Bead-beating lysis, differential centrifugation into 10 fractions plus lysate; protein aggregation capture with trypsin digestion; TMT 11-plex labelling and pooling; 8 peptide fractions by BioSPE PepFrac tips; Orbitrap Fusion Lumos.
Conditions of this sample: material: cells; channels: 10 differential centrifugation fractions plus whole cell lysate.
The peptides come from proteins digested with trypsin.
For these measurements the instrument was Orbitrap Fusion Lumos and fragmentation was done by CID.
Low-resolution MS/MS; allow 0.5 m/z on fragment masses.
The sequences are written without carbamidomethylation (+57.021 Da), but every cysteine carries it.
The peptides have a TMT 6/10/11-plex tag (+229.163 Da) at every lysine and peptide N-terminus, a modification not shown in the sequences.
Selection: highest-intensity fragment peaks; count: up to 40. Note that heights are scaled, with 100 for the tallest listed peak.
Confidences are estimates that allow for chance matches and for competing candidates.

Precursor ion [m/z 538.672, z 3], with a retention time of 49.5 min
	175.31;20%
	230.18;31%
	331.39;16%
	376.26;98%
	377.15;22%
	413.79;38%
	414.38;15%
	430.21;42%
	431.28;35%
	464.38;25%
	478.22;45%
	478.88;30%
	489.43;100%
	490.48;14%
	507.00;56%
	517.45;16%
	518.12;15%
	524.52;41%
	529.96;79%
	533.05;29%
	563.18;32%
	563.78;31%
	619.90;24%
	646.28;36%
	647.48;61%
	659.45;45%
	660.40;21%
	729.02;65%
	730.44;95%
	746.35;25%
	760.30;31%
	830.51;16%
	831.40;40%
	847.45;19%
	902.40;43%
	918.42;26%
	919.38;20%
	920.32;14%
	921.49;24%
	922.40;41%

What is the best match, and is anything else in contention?
RPITEEGLIK
Estimated confidence: 0.98
Lower-ranked matches: none found

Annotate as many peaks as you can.
489.43 [y2], 376.26 [y1], 507.00 [b7^2], 478.22 [b6^2], 659.45 [y4], 413.79 [b5^2], 563.18 [b8^2], 533.05 [precursor-H2O^3], 619.90 [b9^2], 377.15 [y1 13C], 660.40 [y4 13C], 490.48 [y2 13C]